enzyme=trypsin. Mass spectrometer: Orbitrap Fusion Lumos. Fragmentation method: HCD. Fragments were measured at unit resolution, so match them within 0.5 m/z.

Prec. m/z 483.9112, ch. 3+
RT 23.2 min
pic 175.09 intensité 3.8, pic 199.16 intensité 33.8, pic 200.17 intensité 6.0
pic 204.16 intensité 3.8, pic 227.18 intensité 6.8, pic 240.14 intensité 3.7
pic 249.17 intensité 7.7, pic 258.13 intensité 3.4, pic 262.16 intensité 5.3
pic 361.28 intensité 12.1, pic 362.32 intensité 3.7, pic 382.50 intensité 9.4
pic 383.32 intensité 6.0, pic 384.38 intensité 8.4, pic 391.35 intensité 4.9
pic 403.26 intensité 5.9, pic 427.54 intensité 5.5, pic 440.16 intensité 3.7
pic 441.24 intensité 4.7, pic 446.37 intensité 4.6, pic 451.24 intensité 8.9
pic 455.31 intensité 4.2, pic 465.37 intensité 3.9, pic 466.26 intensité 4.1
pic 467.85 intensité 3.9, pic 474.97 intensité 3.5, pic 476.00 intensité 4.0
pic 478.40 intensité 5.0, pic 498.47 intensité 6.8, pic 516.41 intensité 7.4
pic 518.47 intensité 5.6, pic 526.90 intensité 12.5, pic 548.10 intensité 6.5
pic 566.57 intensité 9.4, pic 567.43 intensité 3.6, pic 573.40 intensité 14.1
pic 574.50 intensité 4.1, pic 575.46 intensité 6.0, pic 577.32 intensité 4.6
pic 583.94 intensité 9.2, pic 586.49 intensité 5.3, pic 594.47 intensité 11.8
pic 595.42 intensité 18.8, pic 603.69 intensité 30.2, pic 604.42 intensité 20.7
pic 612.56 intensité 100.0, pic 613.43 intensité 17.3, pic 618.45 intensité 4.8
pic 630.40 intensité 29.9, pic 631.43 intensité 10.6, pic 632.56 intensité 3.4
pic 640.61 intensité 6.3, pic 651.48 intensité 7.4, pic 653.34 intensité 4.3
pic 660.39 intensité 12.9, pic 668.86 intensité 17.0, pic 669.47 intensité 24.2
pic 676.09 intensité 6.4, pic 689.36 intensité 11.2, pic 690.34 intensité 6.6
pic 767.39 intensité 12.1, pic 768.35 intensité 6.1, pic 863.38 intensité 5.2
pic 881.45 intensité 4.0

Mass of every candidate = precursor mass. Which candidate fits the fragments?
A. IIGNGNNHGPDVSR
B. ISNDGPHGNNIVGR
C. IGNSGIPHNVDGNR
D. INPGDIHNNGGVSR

(A)

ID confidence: 0.99
Identified fragments: y1 at 175.09; a2 at 199.16; b2 at 227.18; y2 at 262.16; y3 at 361.28; y3 isotope at 362.32; y7++ at 384.38; y8++ at 441.24; b5 at 455.31; y9++ at 498.47; y10++ at 526.90; y5 at 573.40; y5 isotope at 574.50; y11++ at 583.94; y12-H2O++ or y12-NH3++ at 603.69; y12++ at 612.56; y6 at 630.40; y6 isotope at 631.43; y13++ at 668.86; y7 at 767.39; y7 isotope at 768.35; y8 at 881.45